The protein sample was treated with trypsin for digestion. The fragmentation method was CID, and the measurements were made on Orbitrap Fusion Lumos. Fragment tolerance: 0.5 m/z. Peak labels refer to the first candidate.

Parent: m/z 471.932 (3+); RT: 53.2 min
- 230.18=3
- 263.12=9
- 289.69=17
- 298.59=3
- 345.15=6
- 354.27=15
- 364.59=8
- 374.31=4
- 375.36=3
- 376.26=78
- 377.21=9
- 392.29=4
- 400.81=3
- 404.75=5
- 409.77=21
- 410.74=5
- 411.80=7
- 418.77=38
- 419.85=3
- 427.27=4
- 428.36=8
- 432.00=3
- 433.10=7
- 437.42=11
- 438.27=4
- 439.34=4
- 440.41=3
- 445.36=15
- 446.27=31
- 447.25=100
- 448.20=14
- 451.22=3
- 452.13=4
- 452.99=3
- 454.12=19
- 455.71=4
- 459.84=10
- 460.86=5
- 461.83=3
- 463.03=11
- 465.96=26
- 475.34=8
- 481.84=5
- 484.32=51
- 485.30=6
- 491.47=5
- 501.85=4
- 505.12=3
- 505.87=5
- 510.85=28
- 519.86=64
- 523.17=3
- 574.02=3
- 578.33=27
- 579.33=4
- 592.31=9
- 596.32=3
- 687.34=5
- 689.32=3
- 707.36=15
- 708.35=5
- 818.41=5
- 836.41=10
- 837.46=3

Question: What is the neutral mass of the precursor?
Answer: 1412.774 Da, obtained as 3 × (m/z − 1.00728).

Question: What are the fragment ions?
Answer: y2 447.25 | y1 376.26 | b7^2 519.86 | b6^2 484.32 | b5^2 418.77 | b7-H2O^2 510.85 | y3 578.33 | precursor-H2O^3 465.96 | b5-H2O^2 409.77 | y3^2 289.69 | y4 or b4 707.36 | y4^2 or b4^2 354.27 | b2 445.36 | y2 iso1 448.20 | b5 836.41 | y1 iso1 377.21 | b3 592.31 | b6-H2O^2 475.34 | y5^2 411.80 | b5-H2O 818.41 | b2-H2O 427.27 | y3 iso1 579.33 | b5 iso1 837.46

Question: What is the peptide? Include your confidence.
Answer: {"SK[+229.1629]FDEMAK[+229.1629]": "secure, 99%"}